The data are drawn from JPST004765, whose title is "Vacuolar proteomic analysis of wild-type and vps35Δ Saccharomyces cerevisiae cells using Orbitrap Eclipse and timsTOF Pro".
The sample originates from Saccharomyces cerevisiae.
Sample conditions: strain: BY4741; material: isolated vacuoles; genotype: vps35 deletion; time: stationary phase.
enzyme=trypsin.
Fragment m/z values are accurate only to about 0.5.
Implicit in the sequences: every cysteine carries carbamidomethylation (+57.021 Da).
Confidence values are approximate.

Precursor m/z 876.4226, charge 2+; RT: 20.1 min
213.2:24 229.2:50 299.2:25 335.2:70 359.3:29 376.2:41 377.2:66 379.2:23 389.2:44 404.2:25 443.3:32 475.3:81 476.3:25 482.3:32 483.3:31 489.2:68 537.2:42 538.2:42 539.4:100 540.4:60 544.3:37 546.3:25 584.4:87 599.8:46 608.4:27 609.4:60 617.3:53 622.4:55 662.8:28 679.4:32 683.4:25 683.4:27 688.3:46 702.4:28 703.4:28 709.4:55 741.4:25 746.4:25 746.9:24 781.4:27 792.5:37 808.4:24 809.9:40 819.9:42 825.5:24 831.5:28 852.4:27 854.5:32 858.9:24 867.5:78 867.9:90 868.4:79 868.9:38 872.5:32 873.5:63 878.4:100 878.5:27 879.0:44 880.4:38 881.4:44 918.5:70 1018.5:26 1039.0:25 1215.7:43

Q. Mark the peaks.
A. {"335.2": "b3", "359.3": "y3-NH3", "376.2": "y3", "404.2": "b4-H2O", "475.3": "y4", "476.3": "y4 iso1", "537.2": "b5", "608.4": "y10 2+", "617.3": "b6-NH3", "622.4": "y5", "709.4": "y12 2+", "781.4": "b7", "852.4": "a8", "867.5": "parent-H2O 2+", "872.5": "y7", "880.4": "b8", "1215.7": "y10"}

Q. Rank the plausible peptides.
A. NGYSDPFVHIFVNDK
Assignment confidence: 99%

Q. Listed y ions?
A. y3, y4, y5, y7, y10 and y12.

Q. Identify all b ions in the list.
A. b3, b5, b7 and b8.